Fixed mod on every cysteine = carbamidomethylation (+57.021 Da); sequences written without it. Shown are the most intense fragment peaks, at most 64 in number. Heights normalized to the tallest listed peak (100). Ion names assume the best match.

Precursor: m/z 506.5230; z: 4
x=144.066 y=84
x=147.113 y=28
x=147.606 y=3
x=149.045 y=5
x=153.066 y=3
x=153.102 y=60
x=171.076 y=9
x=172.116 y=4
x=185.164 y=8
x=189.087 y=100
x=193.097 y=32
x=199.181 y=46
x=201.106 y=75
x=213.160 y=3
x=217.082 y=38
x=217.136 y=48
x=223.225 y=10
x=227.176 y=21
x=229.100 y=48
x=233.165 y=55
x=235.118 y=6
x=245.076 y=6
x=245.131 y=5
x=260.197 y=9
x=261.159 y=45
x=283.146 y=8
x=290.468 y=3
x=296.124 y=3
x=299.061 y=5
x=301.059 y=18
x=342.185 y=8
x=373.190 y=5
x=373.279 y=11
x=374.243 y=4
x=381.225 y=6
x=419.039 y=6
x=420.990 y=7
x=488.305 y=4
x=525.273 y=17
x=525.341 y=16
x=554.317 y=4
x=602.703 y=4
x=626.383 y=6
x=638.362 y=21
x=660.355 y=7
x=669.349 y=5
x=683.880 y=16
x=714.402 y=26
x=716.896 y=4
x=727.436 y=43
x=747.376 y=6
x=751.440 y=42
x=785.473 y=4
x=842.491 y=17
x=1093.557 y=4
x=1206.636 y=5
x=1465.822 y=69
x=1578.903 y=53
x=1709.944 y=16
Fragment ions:
ion	m/z
a2	189.087
y12	1465.822
y13	1578.903
b2	217.082
y1	147.113
y6	714.402
y7	842.491
y14	1709.944
y11^2+	683.880
y3	373.279
y2	260.197
internal-PMI	342.185
internal-IVC	373.190
y4	488.305
b3-H2O	296.124
Rank 1: DTPMIVCVHKKPEDILK (confidence 99%)
PTMs: only the fixed ones
Error: -0.6 ppm
Bonds covered: 11 of 16
Source protein: Putative chlorite dismutase (NVIE_029620, A0A060HQ41)
Taxon: Nitrososphaera viennensis

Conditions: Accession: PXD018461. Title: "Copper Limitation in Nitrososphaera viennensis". The sample was prepared from Nitrososphaera viennensis EN76. The peptides come from proteins digested with trypsin. These spectra were measured on Q Exactive Plus. These are deconvoluted peaks, so an ion of higher charge, the precursor included, can appear at its 1+ m/z.